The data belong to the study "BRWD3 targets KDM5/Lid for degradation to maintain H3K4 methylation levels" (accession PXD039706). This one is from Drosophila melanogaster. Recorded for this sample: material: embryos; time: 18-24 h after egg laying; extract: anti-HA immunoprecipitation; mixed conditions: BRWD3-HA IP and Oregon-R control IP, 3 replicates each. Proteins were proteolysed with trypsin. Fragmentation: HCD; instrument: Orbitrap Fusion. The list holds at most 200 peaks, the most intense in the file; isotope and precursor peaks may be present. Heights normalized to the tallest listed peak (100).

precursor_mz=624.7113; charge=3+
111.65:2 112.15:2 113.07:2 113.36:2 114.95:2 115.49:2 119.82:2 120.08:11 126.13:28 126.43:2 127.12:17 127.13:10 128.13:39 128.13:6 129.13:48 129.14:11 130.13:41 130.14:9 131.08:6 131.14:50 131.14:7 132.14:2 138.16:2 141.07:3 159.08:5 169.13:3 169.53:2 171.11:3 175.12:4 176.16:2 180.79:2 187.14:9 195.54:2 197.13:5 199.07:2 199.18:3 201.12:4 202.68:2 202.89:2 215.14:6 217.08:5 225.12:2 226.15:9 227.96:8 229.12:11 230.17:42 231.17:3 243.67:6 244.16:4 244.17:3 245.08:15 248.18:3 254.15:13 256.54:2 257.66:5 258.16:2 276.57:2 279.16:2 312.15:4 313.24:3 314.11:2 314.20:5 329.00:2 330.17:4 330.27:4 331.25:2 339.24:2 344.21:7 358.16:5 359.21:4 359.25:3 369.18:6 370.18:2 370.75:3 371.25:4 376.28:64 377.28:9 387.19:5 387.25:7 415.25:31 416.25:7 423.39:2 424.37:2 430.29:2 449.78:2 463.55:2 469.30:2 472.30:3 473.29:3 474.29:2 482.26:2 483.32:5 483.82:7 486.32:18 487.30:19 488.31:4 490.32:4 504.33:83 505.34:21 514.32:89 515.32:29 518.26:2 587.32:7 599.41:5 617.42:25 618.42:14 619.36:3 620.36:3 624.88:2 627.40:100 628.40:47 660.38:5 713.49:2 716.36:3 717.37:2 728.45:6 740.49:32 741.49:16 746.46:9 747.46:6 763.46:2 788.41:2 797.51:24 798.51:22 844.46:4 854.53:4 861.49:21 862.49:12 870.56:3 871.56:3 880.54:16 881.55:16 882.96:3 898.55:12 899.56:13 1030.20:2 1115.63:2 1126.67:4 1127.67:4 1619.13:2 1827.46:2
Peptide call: [TMT6plex]-NAVILGTIDEIQK[TMT6plex]
Confidence in the match: 99%
Mods: a TMT 6/10/11-plex tag on the N-terminus and a TMT 6/10/11-plex tag on K13; Monoisotopic mass: 1871.1134 Da; Precursor mass error: -0.7 ppm; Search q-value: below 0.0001; Species: Drosophila melanogaster; Order taken from the database: none
Peak labels:
mz,ion
126.13,reporter ion
127.12,reporter ion
127.13,reporter ion
128.13,reporter ion
128.13,reporter ion
129.13,reporter ion
129.14,reporter ion
130.13,reporter ion
130.14,reporter ion
131.08,internal GT-CO
131.14,reporter ion
131.14,reporter ion
132.14,reporter ion M+1
141.07,internal GT-H2O
159.08,internal GT
171.11,internal AV
187.14,internal TI-CO
197.13,internal TI-H2O
201.12,internal ID-CO
215.14,internal TI
217.08,internal DE-CO
229.12,internal ID
230.17,cleaved tag
231.17,cleaved tag M+1
244.16,y2-NH3²⁺
245.08,internal DE
312.15,internal TID-H2O
330.17,internal TID
344.21,b1
358.16,internal IDE
359.25,y1-NH3
376.28,y1
377.28,y1 M+1
387.19,internal GTID
387.25,a2
415.25,b2
416.25,b2 M+1
486.32,a3
487.30,y2-NH3
488.31,y2-NH3 M+1
504.33,y2
505.34,y2 M+1
514.32,b3
515.32,b3 M+1
599.41,y3-H2O
617.42,y3
618.42,y3 M+1
627.40,b4
628.40,b4 M+1
728.45,y4-H2O
740.49,b5
741.49,b5 M+1
746.46,y4
747.46,y4 M+1
797.51,b6
798.51,b6 M+1
844.46,y5-NH3
861.49,y5
862.49,y5 M+1
870.56,a7
871.56,a7 M+1
880.54,b7-H2O
881.55,b7-H2O M+1
898.55,b7
899.56,b7 M+1
1126.67,b9
1127.67,b9 M+1